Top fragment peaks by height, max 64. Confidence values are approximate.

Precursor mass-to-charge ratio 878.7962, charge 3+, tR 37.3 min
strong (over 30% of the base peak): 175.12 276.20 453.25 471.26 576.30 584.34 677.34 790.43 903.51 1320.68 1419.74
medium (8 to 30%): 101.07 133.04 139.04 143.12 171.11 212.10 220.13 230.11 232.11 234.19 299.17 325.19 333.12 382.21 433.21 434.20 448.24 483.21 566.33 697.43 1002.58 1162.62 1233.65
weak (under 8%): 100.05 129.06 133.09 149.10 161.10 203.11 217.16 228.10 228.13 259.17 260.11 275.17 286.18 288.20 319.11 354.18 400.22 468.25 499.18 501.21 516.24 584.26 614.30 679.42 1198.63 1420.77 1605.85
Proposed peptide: AVQTAILGGAM[Oxidation]SVVSAC[Carbamidomethyl]VLLTQC[Carbamidomethyl]LR
Chance of being right: 99%
Monoisotopic mass: 2633.3703 Da | Share of listed intensity explained: 78% | Bonds covered: 19 of 24 | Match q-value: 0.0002 | Organism: Homo sapiens | Observed mass: 2633.367 Da | Stretches of unproven order: A1-V2, G8-M11, S12-V13
Ion assignments: [(101.07, "imm Q"), (133.04, "imm C(cam)"), (143.12, "a(2)"), (171.11, "b(2)"), (175.12, "y(1)"), (212.10, "int. QT-H2O"), (228.13, "int. VQ"), (230.11, "int. QT"), (232.11, "int. C[Carbamidomethyl]V-CO"), (260.11, "int. C[Carbamidomethyl]V"), (286.18, "int. TAI"), (288.20, "y(2)"), (299.17, "b(3)"), (319.11, "int. SAC[Carbamidomethyl]"), (333.12, "int. GGAM[Oxidation]"), (382.21, "b(4)-H2O"), (400.22, "b(4)"), (448.24, "y(3)"), (453.25, "b(5)-H2O"), (471.26, "b(5)"), (566.33, "b(6)-H2O"), (576.30, "y(4)"), (584.34, "b(6)"), (677.34, "y(5)"), (679.42, "b(7)-H2O"), (697.43, "b(7)"), (790.43, "y(6)"), (903.51, "y(7)"), (1002.58, "y(8)"), (1162.62, "y(9)"), (1233.65, "y(10)"), (1320.68, "y(11)"), (1419.74, "y(12)"), (1605.85, "y(14)")]

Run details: The origin of the sample is Homo sapiens. Sample conditions: strain: HEK293T; material: cell lysate; genotype: transient expression of GFP-TLNRD1; treatment: GFP-TLNRD1 bait; medium: DMEM with 10% fetal bovine serum; extract: GFP-Trap pulldown. Cleaved with trypsin. Note that the data were acquired on Orbitrap Fusion Lumos with HCD fragmentation.